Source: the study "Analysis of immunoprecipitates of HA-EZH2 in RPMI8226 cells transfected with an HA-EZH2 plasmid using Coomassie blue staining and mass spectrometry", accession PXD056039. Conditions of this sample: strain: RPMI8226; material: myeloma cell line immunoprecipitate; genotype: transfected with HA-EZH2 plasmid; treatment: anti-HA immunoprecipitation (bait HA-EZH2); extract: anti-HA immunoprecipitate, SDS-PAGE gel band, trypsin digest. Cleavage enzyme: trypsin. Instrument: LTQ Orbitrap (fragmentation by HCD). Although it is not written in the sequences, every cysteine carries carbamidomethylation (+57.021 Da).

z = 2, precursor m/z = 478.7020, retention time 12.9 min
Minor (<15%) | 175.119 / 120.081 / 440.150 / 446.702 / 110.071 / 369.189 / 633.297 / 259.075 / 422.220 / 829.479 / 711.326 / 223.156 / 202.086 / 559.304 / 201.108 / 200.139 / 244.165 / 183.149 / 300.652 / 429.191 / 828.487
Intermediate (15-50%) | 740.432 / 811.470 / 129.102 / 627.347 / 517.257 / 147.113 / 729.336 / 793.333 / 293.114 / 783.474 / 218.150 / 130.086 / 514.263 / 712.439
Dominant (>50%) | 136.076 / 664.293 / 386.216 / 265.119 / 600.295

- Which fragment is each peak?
  175.119 is y1 +R, 386.216 is y3 +PN, 517.257 is y4 +M, 664.293 is y5 +M(+15.99), 793.333 is y6 +E, 293.114 is b2 +YE, 440.150 is b3 +M(+15.99), 369.189 is y3-NH3, 600.295 is y5-CH4SO, 729.336 is y6-CH4SO, 265.119 is a2, 446.702 is prec-CH4SO++, 136.076 is immonium Y

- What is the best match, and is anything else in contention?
  1. YEM(+15.99)MPNR (prob. 99%)

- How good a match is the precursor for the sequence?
  The calculated m/z equals 478.7019; accordingly, the error equals +0.3 ppm.

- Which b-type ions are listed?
  b2 and b3.

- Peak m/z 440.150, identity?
  For m/z 440.150, the assignment is b3: the first 3 residues (YEM), charge 1+.

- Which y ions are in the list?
  y1, y3, y4, y5 and y6.